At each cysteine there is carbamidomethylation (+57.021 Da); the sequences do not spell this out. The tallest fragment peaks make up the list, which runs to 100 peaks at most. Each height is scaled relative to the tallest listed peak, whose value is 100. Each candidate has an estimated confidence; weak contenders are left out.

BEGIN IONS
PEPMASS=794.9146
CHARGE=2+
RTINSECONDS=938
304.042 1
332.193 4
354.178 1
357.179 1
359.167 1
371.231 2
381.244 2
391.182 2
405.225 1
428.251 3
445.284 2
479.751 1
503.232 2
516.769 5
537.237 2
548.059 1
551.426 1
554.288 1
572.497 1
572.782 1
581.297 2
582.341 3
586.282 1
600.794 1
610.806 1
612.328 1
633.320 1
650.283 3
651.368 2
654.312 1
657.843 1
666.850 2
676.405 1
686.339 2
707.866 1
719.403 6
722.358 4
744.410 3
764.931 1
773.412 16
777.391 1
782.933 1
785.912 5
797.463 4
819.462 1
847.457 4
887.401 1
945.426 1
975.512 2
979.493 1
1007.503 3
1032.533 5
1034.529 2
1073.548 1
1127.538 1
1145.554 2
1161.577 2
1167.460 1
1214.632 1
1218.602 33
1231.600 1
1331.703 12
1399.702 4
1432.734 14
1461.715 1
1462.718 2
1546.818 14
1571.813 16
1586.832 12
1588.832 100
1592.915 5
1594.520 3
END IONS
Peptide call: [+43.0058]-LTIGEGQQHHLGGAK
Estimated confidence: 85%
PTMs: carbamylation on the N-terminus | Formula: C67H109N23O22 | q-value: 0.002 | Residues the ladder does not order: A14-K15
Peak labels: 332.19 = y4, 357.18 = int(IGEG), 371.23 = b3, 428.25 = b4, 445.28 = y5, 479.75 = y9-17^2, 516.77 = y10^2, 572.78 = b10^2, 581.30 = y11^2, 582.34 = y6, 600.79 = y12-18^2, 657.84 = b12^2, 686.34 = b13^2, 707.87 = y14-18^2, 719.40 = y7, 785.91 = precursor-18^2, 847.46 = y8, 975.51 = y9, 979.49 = a9, 1007.50 = b9, 1032.53 = y10, 1127.54 = b10-17, 1161.58 = y11, 1218.60 = y12, 1331.70 = y13, 1432.73 = y14, 1588.83 = precursor

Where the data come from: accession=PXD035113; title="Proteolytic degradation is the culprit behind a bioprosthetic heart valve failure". The sample derives from Homo sapiens. The study asks which factors drive structural valve deterioration of bioprosthetic heart valves fixed with ethylene glycol diglycidyl ether (EGDE) instead of glutaraldehyde. Proteomes of EGDE-treated bioprosthetic valves explanted because of structural valve deterioration were compared with native aortic valves excised for calcific aortic valve disease. Leaflet tissue homogenised in T-PER with protease inhibitors, acetone precipitation, urea, DTT/iodoacetamide, trypsin digestion, C18 ZipTip desalting; nanoUHPLC C18 (Bruker Fifteen column), timsTOF Pro DDA-PASEF, positive mode. Protein cleavage by trypsin.